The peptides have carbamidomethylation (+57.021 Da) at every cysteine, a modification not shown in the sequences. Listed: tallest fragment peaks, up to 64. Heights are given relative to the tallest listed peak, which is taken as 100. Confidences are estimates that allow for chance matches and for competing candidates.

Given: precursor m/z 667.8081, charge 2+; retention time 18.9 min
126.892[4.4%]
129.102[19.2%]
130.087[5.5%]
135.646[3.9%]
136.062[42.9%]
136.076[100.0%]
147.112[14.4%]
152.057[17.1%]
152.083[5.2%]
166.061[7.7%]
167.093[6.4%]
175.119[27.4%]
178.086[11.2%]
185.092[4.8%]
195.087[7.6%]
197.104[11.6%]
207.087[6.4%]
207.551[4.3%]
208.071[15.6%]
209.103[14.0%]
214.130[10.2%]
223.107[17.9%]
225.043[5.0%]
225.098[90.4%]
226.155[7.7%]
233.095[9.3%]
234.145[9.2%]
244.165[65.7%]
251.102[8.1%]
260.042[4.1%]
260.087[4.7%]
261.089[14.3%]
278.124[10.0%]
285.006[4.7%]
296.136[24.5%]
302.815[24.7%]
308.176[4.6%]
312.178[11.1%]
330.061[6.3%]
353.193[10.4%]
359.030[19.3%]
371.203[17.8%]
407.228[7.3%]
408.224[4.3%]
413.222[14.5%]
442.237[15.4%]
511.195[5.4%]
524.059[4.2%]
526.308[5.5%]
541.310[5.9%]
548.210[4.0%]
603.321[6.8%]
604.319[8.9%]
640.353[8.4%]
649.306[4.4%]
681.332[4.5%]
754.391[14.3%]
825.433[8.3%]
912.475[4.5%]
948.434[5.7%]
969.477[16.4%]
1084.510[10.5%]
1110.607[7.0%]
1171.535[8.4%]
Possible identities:
* YSDGSANNLTHR - 0.99
PTMs: none
Molecular formula: C54H83N19O21
Theoretical neutral mass: 1333.6011 Da
Error: +0.4 ppm
Matched intensity: 30%
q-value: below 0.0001
Source protein: Ribonucleoside-diphosphate reductase (nrdA, B4EZ31)
Protein positions: 531-542
Protein's organism: Proteus mirabilis
Measured neutral mass: 1333.602 Da
Residues whose order the peaks leave open: none
Peak labels:
immonium Y	136.076
y1	175.119
a2	223.107
b2-H2O	233.095
b2	251.102
SDG internal	260.087
y2	312.178
y3	413.222
y4	526.308
y5	640.353
y6	754.391
y7	825.433
y8	912.475
y9	969.477
y10	1084.510
y11	1171.535
Likely interfering peptide: SHAQSGILVAHSK, charge 2, m/z 667.86; its peaks: y1 147.112, b2 225.098, y2 234.145, b3 296.136, y3 371.203, y4 442.237, y5 541.310, b7 681.332

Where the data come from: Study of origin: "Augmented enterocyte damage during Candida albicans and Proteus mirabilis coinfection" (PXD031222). Species listed for the study: Candida albicans and Proteus mirabilis HI4320. Sample details: strain: HI4320; medium: KBM cell culture medium; treatment: none (unconditioned medium); time: 5 h. Digestion protease: trypsin. The instrument was Q Exactive HF.